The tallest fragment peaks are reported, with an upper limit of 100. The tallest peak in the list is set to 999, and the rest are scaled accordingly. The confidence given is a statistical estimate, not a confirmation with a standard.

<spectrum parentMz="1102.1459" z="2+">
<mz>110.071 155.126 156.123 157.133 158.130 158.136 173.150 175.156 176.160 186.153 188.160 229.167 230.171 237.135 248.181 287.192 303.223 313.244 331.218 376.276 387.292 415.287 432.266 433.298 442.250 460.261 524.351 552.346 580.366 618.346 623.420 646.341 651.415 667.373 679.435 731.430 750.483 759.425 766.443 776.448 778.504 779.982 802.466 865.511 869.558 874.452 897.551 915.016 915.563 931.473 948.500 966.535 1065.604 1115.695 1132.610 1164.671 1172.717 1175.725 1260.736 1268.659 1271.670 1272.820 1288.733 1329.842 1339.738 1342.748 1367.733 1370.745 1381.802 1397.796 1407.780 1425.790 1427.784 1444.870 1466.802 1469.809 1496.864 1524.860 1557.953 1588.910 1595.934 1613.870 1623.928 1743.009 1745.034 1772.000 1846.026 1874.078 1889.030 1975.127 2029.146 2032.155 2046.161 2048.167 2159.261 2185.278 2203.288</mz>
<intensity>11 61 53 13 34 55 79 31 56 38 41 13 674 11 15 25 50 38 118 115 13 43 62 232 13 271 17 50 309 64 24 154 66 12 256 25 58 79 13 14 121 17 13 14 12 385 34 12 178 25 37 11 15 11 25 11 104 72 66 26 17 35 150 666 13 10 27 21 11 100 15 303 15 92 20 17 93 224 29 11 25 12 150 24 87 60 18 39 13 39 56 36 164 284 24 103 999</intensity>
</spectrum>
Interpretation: [+229.1629]-TEWLDGK[+229.1629]HVVFGK[+229.1629]
Posterior probability: 99%
Runners-up: n/a
Modified residues: a TMT 6/10/11-plex tag on the N-terminus, a TMT 6/10/11-plex tag on K7 and a TMT 6/10/11-plex tag on K13
Calculated mass: 2202.2770 Da
Explained intensity: 74%
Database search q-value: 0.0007
Source protein: Peptidyl-prolyl cis-trans isomerase A (PPIA, P62937)
Protein positions: 119-131
Protein's organism: Homo sapiens
Neutral mass: 2202.277 Da
Assignments: parent = 2203.288 | cleaved tag = 230.171 | y8 = 1329.842 | b5 = 874.452 | y3 = 580.366 | b8 = 1425.790 | b2 = 460.261 | y4 = 679.435 | y2 = 433.298 | b9 = 1524.860 | y6 = 915.563 | b3 = 646.341 | b10 = 1623.928 | b7 = 1288.733 | y5 = 778.504 | b1 = 331.218 | y1 = 376.276 | a8 = 1397.796 | a9 = 1496.864 | y9 = 1444.870 | b4 = 759.425 | a7 = 1260.736 | GK[+229.1629]HV internal = 651.415 | a3 = 618.346 | a2 = 432.266 | a1 = 303.223 | GK[+229.1629]H internal = 552.346 | y2-H2O = 415.287 | y7 = 1272.820 | y10 = 1557.953 | b6 = 931.473 | a10 = 1595.934 | a4 = 731.430 | b8-H2O = 1407.780 | b2-H2O = 442.250 | DGK[+229.1629]H internal = 667.373 | HV internal = 237.135 | imm. H = 110.071

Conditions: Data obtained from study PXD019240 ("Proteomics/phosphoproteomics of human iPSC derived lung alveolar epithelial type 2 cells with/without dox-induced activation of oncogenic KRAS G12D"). Biological source: Homo sapiens. Conditions of this sample: strain: iPSC line with NKX2-1 GFP and SFTPC tdTomato reporters; material: iPSC-derived alveolar epithelial type 2 cells; genotype: doxycycline-inducible KRAS G12D in AAVS1; extract: whole proteome; tmt mix: doxycycline vs vehicle. The peptides come from proteins digested with trypsin. What were the spectra measured on? Q Exactive HF-X. Fragment peaks have been charge-reduced to 1+ wherever their charge could be determined.